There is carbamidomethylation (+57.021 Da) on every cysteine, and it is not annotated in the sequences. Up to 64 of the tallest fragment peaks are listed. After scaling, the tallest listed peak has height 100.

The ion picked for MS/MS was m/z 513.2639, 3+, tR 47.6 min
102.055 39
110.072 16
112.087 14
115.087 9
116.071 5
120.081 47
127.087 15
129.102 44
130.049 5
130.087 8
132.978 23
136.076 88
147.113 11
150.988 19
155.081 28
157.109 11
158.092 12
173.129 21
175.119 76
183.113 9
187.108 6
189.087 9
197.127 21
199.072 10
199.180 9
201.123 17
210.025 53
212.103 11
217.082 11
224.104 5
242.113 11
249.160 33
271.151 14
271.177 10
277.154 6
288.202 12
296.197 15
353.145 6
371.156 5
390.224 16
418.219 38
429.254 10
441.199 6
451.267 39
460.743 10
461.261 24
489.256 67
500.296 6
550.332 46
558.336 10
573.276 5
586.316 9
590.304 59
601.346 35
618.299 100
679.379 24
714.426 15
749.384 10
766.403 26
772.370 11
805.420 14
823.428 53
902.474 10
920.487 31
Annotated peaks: immonium E 102.055 | immonium R-NH3 112.087 | immonium F 120.081 | internal-PG-CO 127.087 | immonium Y 136.076 | internal-PG 155.081 | y1-H2O 157.109 | y1-NH3 158.092 | y1 175.119 | internal-SE-CO 189.087 | internal-SE-H2O 199.072 | internal-SE 217.082 | internal-PGS-H2O 224.104 | internal-PGS 242.113 | internal-YL-CO 249.160 | b2 271.151 | y2-NH3 271.177 | internal-YL 277.154 | y2 288.202 | internal-EPGS 371.156 | a3 390.224 | b3 418.219 | y3 451.267 | y8^2 460.743 | a4 461.261 | b4 489.256 | y4 550.332 | a5 590.304 | b5 618.299 | y5 679.379 | y6-NH3 749.384 | y6 766.403 | b7 772.370 | y7-H2O 805.420 | y7 823.428 | y8-H2O 902.474 | y8 920.487
Top hit: RNFAEPGSEVYLR (0.99)
Elemental formula: C68H104N20O21 | Precursor error: +0.9 ppm | Intensity explained: 72% | Bond coverage: 11 of 12 | Protein's organism: Homo sapiens | Measured neutral mass: 1536.770 Da | Stretches of unproven order: R1-N2

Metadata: The origin of the sample is Homo sapiens. Recorded for this sample: material: colon tissue; method: LC-MS/MS, Q Exactive HF. Tandem mass spectra were obtained by HCD.